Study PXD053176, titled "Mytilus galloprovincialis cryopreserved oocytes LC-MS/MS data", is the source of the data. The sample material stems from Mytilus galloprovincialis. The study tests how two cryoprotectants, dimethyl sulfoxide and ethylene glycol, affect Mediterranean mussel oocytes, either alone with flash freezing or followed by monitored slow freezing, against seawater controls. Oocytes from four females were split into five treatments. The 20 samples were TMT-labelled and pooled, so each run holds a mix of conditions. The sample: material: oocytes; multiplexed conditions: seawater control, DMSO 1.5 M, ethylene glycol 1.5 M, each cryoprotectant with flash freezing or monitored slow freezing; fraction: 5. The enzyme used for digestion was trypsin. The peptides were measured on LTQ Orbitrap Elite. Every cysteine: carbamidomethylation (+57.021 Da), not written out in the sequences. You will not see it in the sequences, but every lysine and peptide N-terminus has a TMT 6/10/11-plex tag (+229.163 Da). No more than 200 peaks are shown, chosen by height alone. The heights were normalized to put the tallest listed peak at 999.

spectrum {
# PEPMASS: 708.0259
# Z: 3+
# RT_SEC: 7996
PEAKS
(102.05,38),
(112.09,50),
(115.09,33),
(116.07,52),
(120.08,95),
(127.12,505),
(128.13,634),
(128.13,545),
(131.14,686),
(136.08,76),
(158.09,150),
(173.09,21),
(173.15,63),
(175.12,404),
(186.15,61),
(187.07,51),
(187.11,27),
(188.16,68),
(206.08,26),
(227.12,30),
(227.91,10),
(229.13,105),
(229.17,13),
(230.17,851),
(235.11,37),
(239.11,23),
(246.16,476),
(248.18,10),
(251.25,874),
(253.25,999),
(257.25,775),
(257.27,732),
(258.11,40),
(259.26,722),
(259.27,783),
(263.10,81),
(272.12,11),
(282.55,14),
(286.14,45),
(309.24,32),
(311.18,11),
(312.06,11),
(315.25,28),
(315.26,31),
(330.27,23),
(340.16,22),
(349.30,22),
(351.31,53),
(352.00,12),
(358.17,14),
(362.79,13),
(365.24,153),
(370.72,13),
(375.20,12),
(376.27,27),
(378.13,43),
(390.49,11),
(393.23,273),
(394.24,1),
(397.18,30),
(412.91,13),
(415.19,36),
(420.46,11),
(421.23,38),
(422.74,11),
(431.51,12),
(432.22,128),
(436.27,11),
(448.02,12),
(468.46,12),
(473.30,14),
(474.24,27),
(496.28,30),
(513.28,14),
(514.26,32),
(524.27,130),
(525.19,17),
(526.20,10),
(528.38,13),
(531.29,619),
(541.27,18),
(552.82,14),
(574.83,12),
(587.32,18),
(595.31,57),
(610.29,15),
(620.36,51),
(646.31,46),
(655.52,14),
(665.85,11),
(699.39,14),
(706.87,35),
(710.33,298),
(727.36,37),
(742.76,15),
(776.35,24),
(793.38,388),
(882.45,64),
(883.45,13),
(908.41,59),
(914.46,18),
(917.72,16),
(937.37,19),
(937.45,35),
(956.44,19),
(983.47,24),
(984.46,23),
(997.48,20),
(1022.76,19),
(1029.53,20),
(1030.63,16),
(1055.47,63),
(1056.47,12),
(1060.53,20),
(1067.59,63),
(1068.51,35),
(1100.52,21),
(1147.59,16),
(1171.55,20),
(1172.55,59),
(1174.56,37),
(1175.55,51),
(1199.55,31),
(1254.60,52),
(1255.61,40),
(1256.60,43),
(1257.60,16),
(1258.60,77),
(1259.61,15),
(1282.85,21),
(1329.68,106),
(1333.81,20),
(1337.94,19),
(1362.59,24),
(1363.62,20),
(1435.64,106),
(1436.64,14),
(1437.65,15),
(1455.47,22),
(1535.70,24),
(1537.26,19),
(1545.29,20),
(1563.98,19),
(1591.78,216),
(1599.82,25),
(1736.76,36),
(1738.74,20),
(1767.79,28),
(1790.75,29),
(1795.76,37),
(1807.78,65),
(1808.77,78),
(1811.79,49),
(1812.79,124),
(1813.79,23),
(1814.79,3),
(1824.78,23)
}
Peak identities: 102.05 imm E | 112.09 imm R-NH3 | 120.08 imm F | 127.12 tag reporter | 128.13 tag reporter | 128.13 tag reporter | 131.14 tag reporter | 136.08 imm Y | 158.09 y1-NH3 | 175.12 y1 | 229.13 y2-NH3 | 230.17 cleaved tag | 246.16 y2 | 258.11 internal GEA | 272.12 internal DVG | 286.14 internal VGE | 358.17 y3-NH3 | 365.24 a1 | 375.20 y3 | 378.13 internal DFD | 393.23 b1 | 394.24 b1 isotope | 415.19 y4-NH3 | 432.22 y4 | 496.28 a2 | 513.28 y5-H2O | 514.26 y5-NH3 | 524.27 b2 | 525.19 internal FDFD | 526.20 internal FDFD isotope | 531.29 y5 | 595.31 b3 | 620.36 internal DKF | 646.31 y6 | 710.33 b4 | 776.35 y7-NH3 | 793.38 y7 | 908.41 y8 | 1055.47 y9 | 1056.47 y9 isotope | 1067.59 b5 | 1329.68 b7 | 1591.78 b9
First choice: YMADKFDFDVGEAR
Assignment confidence: 99%
Monoisotopic mass: 2121.0607 Da; Organism: Mytilus galloprovincialis; Observed mass: 2121.056 Da; Stretches of unproven order: none